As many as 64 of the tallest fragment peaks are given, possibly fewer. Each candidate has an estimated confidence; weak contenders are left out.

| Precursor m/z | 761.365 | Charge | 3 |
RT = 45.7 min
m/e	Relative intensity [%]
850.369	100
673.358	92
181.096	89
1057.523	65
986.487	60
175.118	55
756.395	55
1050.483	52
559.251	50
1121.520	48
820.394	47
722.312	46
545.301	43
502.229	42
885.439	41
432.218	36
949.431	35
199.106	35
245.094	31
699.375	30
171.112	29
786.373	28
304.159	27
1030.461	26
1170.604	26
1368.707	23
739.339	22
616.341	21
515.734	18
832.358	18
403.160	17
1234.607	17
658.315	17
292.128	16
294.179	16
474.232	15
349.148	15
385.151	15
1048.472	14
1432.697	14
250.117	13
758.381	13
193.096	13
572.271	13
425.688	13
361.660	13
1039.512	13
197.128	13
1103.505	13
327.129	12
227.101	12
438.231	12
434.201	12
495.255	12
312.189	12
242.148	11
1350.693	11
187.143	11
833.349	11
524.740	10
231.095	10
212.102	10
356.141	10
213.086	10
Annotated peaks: 175.118 (y1) | 304.159 (y2) | 432.218 (y3) | 545.301 (y4) | 616.341 (y5) | 673.358 (y6) | 820.394 (y7) | 949.431 (y8) | 1050.483 (y9) | 1121.520 (y10) | 1234.607 (y11) | 1432.697 (y13) | 245.094 (b2) | 403.160 (b4) | 502.229 (b5) | 559.251 (b6) | 722.312 (b7) | 850.369 (b8) | 1048.472 (b10) | 756.395 (y7-64) | 885.439 (y8-64) | 986.487 (y9-64) | 1057.523 (y10-64) | 1103.505 (y10-18) | 1170.604 (y11-64) | 1368.707 (y13-64) | 181.096 (b2-64) | 385.151 (b4-18) | 438.231 (b5-64) | 495.255 (b6-64) | 658.315 (b7-64) | 786.373 (b8-64) | 832.358 (b8-18) | 833.349 (b8-17) | 1030.461 (b10-18) | 474.232 (a5) | 171.112 (AV internal) | 199.106 (PT internal) | 213.086 (TE-18 internal) | 231.095 (TE internal) | 242.148 (LQ internal) | 292.128 (YQ internal) | 294.179 (PTL-18 internal) | 312.189 (PTL internal) | 349.148 (GYQ internal)
Possible identities:
  M(ox)PSAVGYQPTLATEM(ox)GALQER: 98%
Calculated mass: 2281.0719 Da
Matched intensity: 85%
Cleavages seen: 17 of 20

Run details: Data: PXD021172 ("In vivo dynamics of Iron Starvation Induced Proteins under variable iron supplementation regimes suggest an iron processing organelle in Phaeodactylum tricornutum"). Sample: Phaeodactylum tricornutum. The protease here was trypsin. The instrument was Q Exactive Plus.